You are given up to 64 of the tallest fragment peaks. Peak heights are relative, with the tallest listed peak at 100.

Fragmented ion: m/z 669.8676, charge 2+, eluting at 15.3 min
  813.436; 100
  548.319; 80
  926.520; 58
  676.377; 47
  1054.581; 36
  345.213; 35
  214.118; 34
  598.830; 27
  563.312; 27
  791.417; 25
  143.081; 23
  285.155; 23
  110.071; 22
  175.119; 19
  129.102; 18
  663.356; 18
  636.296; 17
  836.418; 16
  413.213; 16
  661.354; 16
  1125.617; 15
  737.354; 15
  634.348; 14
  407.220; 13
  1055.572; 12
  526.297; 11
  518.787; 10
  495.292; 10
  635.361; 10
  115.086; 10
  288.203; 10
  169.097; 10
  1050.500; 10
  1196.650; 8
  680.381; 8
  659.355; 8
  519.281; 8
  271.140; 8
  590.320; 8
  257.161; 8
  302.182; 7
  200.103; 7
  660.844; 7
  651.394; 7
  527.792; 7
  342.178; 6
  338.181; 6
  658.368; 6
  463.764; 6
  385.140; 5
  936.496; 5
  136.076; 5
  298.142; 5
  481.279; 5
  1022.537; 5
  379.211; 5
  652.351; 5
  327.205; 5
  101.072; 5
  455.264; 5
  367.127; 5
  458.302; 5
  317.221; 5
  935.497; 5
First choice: AAAAQLHQPLYR
Match probability: 99%
Modified residues: none
Precursor mass error: +0.2 ppm
Intensity explained: 74%
Cleavages seen: 10 of 11
Source protein: Enolase (eno, B2UQE2)
Organism: Akkermansia muciniphila
Marked peaks:
101.07,imm Q
110.07,imm H
115.09,a2
136.08,imm Y
143.08,b2
175.12,y1
200.10,internal-AQ
214.12,b3
257.16,a4
271.14,internal-AAQ
285.16,b4
338.18,y2
342.18,internal-AAAQ
379.21,internal-QLH
407.22,y6^2
413.21,b5
463.76,y7^2
519.28,y8-NH3^2
526.30,b6
527.79,y8^2
548.32,y4
563.31,y9^2
590.32,y10-NH3^2
598.83,y10^2
634.35,y11^2
635.36,a7
659.36,y5-NH3
661.35,precursor-NH3^2
663.36,b7
676.38,y5
791.42,b8
813.44,y6
926.52,y7
1054.58,y8
1125.62,y9
1196.65,y10

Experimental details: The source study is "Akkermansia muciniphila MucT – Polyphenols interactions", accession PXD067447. This one is from Akkermansia muciniphila ATCC BAA-835. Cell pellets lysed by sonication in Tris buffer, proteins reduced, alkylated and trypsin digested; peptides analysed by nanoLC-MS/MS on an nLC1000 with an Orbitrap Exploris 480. Conditions of this sample: strain: MucT (ATCC BAA-835); material: cells; medium: basal medium; treatment: vehicle control; time: 21 h. Protein digestion was performed with trypsin. Fragmentation was carried out by HCD, with Orbitrap Exploris 480 as the instrument.